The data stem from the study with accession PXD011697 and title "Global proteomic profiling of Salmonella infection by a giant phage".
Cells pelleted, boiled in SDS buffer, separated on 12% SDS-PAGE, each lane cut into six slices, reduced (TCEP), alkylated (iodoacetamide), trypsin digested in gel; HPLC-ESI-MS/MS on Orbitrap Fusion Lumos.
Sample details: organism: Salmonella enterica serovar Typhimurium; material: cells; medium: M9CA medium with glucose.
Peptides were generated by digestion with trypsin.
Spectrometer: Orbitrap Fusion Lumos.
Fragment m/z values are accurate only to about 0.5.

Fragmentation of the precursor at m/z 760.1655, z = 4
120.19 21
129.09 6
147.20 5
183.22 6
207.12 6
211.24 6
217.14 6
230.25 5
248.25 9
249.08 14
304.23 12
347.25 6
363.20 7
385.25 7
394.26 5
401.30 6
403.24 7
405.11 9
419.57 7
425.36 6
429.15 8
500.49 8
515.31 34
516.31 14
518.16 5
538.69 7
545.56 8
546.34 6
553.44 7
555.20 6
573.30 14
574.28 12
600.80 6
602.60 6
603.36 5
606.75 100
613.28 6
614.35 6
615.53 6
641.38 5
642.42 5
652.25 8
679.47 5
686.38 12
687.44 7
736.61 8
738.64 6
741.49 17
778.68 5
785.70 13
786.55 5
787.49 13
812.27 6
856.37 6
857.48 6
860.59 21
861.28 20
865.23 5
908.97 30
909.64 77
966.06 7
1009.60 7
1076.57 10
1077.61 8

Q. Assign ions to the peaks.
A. 147.20 [y1] | 248.25 [y2] | 347.25 [y3] | 515.31 [y5] | 614.35 [y6] | 1076.57 [y10] | 738.64 [y14++] | 860.59 [y16++] | 908.97 [y17++] | 606.75 [y17+++] | 249.08 [b2] | 363.20 [b3] | 573.30 [b5] | 686.38 [b6] | 787.49 [b7] | 861.28 [b16++] | 129.09 [y1-H2O] | 230.25 [y2-H2O] | 401.30 [y4-NH3] | 120.19 [immonium F] | 516.31 [y5 isotope] | 687.44 [b6 isotope] | 1077.61 [y10 isotope]

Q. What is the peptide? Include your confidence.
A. M(ox)TNPLLTSFSLPPFSAIKPEHVVPAVTK, probability 99%